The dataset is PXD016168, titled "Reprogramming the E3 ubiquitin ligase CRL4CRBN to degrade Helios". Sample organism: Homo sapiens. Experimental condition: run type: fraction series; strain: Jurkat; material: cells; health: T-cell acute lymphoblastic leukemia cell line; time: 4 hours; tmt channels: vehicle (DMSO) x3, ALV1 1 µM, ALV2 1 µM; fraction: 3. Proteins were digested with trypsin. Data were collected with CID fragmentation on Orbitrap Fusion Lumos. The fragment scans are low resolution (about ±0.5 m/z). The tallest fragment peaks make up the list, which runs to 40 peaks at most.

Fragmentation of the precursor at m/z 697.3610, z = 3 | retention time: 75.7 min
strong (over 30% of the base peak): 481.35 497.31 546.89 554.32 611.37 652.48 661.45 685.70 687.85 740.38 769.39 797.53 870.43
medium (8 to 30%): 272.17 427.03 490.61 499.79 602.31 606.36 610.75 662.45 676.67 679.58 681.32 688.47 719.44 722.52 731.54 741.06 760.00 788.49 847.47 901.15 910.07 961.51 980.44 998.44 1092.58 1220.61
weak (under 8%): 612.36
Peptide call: [TMT6plex]-TQFLQNMQTASGGPQPR (prob. 99%)
Theoretical neutral mass: 2089.0578 Da
Error: +1.6 ppm
Matched intensity: 83%
Bond coverage: 11 of 16
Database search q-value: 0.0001
From protein: Tubulin epsilon and delta complex protein 2 (TEDC2, Q7L2K0)
Position in protein: 241-257
Observed mass: 2089.061 Da
Order not fixed by the main ion series: T1-F3, A10-S11, P14-Q15, P16-R17
Peak labels:
661.45: b9 2+
652.48: b9-H2O 2+
611.37: y6
546.89: b7 2+
687.85: b10-H2O 2+
554.32: y5
769.39: y8
497.31: y4
740.38: b11 2+
870.43: y9
797.53: b13 2+
481.35: b6 2+
272.17: y2
760.00: b12-H2O 2+
910.07: b15 2+
731.54: b11-H2O 2+
847.47: b5
719.44: b4
961.51: b6
1092.58: b7
901.15: b15-H2O 2+
998.44: y10
606.36: b3
610.75: b8 2+
980.44: y10-H2O
602.31: b8-H2O 2+ or b8-NH3 2+
1220.61: b8
499.79: y10 2+
681.32: y7-NH3
788.49: b13-H2O 2+
612.36: y6 isotope